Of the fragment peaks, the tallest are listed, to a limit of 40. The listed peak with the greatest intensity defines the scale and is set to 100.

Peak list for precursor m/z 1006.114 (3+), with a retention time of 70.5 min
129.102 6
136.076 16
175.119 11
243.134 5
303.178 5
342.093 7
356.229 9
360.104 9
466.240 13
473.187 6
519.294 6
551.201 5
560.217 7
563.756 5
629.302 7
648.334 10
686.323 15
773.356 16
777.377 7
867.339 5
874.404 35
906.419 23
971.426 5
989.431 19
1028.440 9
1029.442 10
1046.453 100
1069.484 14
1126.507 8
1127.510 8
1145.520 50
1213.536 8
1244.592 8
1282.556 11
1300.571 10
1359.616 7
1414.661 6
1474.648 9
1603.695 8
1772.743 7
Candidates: {"KQVYEEEYGSSLEDDVVGDTSGYYQR": 0.99}
Modifications: none | Monoisotopic mass: 3015.3258 Da | Bonds covered: 23 of 25 | From protein: Annexin A5 (ANXA5, P08758) | Protein's organism: Homo sapiens | Neutral mass: 3015.320 Da | Order not fixed by the main ion series: K1-V3
Fragment annotation: immonium Y = 136.076, y1 = 175.119, int(LE) = 243.134, y2 = 303.178, int(EDD-H2O) = 342.093, b3 = 356.229, int(EDD) = 360.104, y3 = 466.240, int(LEDD) = 473.187, b4 = 519.294, int(YEEE) = 551.201, b9++ = 563.756, y4 = 629.302, b5 = 648.334, y5 = 686.323, y6 = 773.356, b6 = 777.377, y7 = 874.404, b7 = 906.419, y8-H2O = 971.426, y8 = 989.431, y9-H2O = 1028.440, y9-H2O iso1 = 1029.442, y9 = 1046.453, b8 = 1069.484, b9 = 1126.507, y10-H2O = 1127.510, y10 = 1145.520, b10 = 1213.536, y11 = 1244.592, b11-H2O = 1282.556, b11 = 1300.571, y12 = 1359.616, y13 = 1474.648, y14 = 1603.695, b15 = 1772.743

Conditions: The sample comes from Homo sapiens. Conditions of this sample: clinical group: histologically normal; time: fetal; material: heart; extract: basic reversed-phase peptide fractionation; method: basic reversed-phase fractionation, LTQ Orbitrap Elite; fraction: 06. Dissociation method: HCD.